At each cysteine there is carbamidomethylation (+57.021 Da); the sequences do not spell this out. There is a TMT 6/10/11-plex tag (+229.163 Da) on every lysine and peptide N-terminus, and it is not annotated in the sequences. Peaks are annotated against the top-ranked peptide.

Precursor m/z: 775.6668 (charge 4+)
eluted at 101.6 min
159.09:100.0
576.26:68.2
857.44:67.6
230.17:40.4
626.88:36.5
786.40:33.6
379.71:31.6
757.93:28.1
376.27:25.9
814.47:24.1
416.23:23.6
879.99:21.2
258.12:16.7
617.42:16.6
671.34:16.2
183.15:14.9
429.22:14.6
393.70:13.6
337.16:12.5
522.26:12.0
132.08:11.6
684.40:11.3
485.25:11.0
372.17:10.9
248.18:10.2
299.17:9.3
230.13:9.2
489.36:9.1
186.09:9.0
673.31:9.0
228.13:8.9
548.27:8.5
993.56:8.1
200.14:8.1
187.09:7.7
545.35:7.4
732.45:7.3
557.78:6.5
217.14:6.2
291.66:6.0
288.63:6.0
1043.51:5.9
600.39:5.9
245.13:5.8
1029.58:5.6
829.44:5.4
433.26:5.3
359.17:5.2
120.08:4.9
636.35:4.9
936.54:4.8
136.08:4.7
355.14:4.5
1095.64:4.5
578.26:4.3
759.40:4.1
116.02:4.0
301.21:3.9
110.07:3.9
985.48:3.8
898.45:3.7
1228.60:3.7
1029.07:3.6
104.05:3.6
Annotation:
y1 376.27
y2 489.36
y3 617.42
y4 732.45
y5++ 545.35
y6++ 626.88
y7++ 684.40
y8++ 757.93
y9++ 814.47
y10++ 879.99
y11++ 936.54
y12++ 993.56
y13++ 1029.07
b1 301.21
b2 416.23
b3 576.26
b4 673.31
b5 786.40
b6 857.44
b7 1043.51
b9 1228.60
y3-NH3 600.39
a3 548.27
a6 829.44
int. AN 186.09
int. NL-CO 200.14
int. LM-CO 217.14
int. NL 228.13
int. AW-CO 230.13
int. LM 245.13
int. AW 258.12
int. ANL 299.17
int. NLM 359.17
int. WAN 372.17
int. WANL 485.25
int. DYK 636.35
immonium M 104.05
immonium F 120.08
immonium Y 136.08
immonium W 159.09
intact tag 230.17
y13++ isotope 1029.58
Possible peptides:
1) ADCPIAWANLMLFDYKDQLK | 99%
Elemental formula: C134[13C]12H226N29[15N]3O37S2 | Calculated monoisotopic mass: 3098.6542 Da | Precursor error: -5.2 ppm | Cleavages seen: 19 of 19 | Measured neutral mass: 3098.638 Da | Order not fixed by the main ion series: none

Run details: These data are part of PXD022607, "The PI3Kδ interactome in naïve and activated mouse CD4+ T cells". Taxon: Mus musculus. Sample details: material: CD4+ T cell blasts; extract: streptavidin affinity purification; mixed: p110δ-AviTag vs control pull-down, unstimulated vs TCR-stimulated. Digestion enzyme: trypsin. Data were collected with HCD fragmentation on Q Exactive Plus.